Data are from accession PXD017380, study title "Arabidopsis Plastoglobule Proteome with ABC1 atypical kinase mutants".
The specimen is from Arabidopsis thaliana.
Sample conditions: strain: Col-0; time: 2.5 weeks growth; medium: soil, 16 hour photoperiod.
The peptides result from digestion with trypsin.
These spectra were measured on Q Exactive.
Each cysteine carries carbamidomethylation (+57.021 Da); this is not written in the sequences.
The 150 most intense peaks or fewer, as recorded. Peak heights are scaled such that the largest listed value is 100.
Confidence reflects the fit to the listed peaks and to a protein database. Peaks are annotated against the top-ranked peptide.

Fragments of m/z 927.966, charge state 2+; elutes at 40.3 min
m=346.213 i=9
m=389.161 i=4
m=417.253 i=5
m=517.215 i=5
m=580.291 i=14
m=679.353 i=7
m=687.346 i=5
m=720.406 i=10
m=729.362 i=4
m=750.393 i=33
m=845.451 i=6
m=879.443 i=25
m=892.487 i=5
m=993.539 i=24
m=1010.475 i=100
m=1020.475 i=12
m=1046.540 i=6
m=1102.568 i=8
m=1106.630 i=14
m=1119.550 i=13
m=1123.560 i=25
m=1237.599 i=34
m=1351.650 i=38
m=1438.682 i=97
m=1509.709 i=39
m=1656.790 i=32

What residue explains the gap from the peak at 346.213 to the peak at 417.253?
It works out to 71.040, which fits alanine (A) (residue mass 71.037).

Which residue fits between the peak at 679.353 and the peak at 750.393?
Subtraction gives 71.040, which matches the residue mass of alanine (A) (71.037).

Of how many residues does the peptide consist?
The peptide has 16 residues.

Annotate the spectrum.
580.291: y4
679.353: y5
750.393: y6
879.443: y7
1010.475: y8
1123.560: y9
1237.599: y10
1351.650: y11
1438.682: y12
1509.709: y13
1656.790: y14
346.213: b3
417.253: b4
845.451: b8

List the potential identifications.
VVFASNNIMEAVNQYR
Match confidence: 99%

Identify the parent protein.
Protein Ycf2 (ycf2-A, P56786), residues 703 to 718; number of other genes with the same peptide: 1.

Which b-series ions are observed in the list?
b3, b4 and b8.

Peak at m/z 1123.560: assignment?
The signal at m/z 1123.560 corresponds to y9, namely the last 9 residues (IMEAVNQYR), charge 1+.

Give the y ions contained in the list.
y4, y5, y6, y7, y8, y9, y10, y11, y12, y13 and y14.